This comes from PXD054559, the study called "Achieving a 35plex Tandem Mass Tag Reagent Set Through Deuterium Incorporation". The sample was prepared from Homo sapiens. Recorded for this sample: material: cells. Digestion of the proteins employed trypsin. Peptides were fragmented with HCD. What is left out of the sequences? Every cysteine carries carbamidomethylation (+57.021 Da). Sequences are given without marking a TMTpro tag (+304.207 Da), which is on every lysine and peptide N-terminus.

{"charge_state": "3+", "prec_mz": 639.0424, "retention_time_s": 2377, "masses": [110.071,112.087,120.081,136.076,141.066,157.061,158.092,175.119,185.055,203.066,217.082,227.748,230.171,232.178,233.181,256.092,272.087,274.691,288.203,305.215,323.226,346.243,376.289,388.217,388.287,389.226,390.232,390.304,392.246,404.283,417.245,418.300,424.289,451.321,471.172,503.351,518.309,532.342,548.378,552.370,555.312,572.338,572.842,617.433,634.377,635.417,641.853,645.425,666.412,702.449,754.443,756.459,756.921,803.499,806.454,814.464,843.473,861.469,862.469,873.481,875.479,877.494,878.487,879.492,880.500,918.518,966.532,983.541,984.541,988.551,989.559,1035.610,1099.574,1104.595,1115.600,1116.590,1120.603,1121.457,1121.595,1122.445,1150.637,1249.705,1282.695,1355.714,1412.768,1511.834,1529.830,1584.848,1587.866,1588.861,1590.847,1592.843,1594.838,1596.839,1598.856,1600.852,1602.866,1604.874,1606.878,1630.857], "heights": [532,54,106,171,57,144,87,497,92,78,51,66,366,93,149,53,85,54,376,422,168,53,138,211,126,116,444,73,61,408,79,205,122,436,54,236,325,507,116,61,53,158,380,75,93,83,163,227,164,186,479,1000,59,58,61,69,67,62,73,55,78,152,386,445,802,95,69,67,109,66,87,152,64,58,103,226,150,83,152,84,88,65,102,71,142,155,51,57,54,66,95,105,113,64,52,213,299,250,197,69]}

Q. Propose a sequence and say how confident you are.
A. VVYVDGKEEIR (99%)

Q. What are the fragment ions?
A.
112.09	imm R-NH3
136.08	imm Y
158.09	y1-NH3
175.12	y1
288.20	y2
305.22	cleaved tag
376.29	a1
404.28	b1
417.25	y3
503.35	b2
518.31	y6^2
666.41	b3
814.46	b9^2
880.50	b5
1035.61	y6
1150.64	y7
1249.71	y8
1412.77	y9
1511.83	y10